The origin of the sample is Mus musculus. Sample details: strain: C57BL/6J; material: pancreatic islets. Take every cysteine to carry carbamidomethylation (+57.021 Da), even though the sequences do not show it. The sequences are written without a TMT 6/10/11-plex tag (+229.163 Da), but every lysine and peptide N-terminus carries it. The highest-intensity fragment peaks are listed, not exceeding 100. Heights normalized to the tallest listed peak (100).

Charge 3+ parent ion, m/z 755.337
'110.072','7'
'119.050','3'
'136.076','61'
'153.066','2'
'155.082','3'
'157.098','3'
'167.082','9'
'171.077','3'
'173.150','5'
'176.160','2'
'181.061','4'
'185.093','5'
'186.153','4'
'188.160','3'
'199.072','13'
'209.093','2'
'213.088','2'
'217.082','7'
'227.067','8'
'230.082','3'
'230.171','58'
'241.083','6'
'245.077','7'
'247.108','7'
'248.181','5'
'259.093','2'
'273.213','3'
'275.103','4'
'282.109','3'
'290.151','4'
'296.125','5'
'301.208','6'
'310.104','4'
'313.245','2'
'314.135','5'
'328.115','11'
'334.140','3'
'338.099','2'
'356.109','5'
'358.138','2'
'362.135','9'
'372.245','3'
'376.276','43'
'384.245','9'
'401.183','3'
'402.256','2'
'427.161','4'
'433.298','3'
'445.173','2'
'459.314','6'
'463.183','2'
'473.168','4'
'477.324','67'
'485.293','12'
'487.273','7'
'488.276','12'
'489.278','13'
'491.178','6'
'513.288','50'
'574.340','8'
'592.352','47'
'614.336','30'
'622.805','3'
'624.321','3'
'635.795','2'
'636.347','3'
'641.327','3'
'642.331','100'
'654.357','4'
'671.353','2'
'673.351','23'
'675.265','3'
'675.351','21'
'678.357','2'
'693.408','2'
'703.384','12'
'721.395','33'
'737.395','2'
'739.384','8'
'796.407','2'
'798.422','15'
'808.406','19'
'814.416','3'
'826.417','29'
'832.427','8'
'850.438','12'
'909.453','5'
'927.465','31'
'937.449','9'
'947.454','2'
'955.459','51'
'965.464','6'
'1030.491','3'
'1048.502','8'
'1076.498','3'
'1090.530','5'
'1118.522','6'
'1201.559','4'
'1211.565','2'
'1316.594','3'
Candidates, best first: {"PGEEPSEYT[Phospho]DEEDTK": 0.99}
PTMs: phosphorylation on T9; Elemental formula: C87[13C]8H145N18[15N]2O41P; Monoisotopic mass: 2262.9823 Da; Intensity explained: 76%; Bonds covered: 13 of 14; Precursor neutral mass: 2262.989 Da
What each peak is: 136.08: Imm-Y; 157.10: int PS-CO; 167.08: int PS-H2O; 185.09: int PS; 199.07: int SE-H2O; 217.08: int SE; 227.07: int DE-H2O; 230.17: cleaved tag; 241.08: int EE-H2O; 245.08: int DE; 259.09: int EE; 296.13: int EPS-H2O; 314.14: int EPS; 376.28: y1; 384.25: b2; 459.31: y2-H2O; 477.32: y2; 485.29: a3; 513.29: b3; 574.34: y3-H2O; 592.35: y3; 614.34: a4; 624.32: b4-H2O; 642.33: b4; 703.38: y4-H2O; 721.40: y4; 739.38: b5; 798.42: a6; 808.41: b6-H2O; 826.42: b6; 832.43: y5-H2O; 850.44: y5; 927.47: a7; 937.45: b7-H2O; 947.45: y6-H2O; 955.46: b7; 965.46: y6; 1048.50: y7-H3PO4; 1090.53: a8; 1118.52: b8; 1201.56: b9-H3PO4; 1211.57: y8-H3PO4; 1316.59: b10-H3PO4